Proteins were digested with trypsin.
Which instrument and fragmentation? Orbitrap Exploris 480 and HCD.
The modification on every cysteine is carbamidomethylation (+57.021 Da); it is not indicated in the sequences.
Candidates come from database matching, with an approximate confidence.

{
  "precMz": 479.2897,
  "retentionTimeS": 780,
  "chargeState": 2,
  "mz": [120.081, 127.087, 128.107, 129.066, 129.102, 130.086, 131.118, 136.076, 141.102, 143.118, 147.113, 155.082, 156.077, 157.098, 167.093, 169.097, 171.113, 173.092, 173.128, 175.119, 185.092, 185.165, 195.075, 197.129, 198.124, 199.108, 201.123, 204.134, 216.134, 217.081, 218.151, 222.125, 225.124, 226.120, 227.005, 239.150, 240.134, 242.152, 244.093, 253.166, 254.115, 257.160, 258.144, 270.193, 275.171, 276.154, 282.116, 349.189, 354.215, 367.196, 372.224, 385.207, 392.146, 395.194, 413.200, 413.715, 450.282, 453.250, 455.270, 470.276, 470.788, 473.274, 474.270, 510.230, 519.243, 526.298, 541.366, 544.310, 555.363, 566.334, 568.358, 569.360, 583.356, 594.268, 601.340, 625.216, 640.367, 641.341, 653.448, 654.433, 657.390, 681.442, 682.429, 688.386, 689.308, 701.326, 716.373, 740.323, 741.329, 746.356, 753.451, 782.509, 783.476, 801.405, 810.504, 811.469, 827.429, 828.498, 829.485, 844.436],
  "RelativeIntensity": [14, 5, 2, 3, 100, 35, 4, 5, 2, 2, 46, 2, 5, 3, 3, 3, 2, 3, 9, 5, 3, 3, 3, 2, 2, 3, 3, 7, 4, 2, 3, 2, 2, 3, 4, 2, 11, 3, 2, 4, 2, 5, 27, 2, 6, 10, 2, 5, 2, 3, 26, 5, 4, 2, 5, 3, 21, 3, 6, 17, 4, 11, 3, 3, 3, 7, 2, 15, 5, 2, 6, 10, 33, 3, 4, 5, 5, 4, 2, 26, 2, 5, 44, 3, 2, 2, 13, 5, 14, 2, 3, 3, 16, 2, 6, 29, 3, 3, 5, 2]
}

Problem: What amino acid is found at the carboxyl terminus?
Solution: K, that is, lysine.

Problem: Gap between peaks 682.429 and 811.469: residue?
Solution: They sit 129.040 apart, and that matches glutamate (E) (residue mass 129.043).

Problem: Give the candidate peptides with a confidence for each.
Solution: LRAELVEK
Estimated confidence: 95%

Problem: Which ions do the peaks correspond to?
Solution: 129.102: y1-H2O, 147.113: y1, 682.429: b6, 130.086: y1-NH3, 583.356: b5, 811.469: b7, 258.144: y2-H2O, 654.433: a6, 470.276: b4, 783.476: a7, 276.154: y2, 555.363: a5, 253.166: b2-NH3, 688.386: y6, 453.250: b4-NH3, 270.193: b2, 566.334: b5-NH3

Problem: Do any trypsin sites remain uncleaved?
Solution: 1 altogether: after R2.

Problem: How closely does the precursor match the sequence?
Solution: The computed m/z is 479.2900; the error is therefore -0.7 ppm.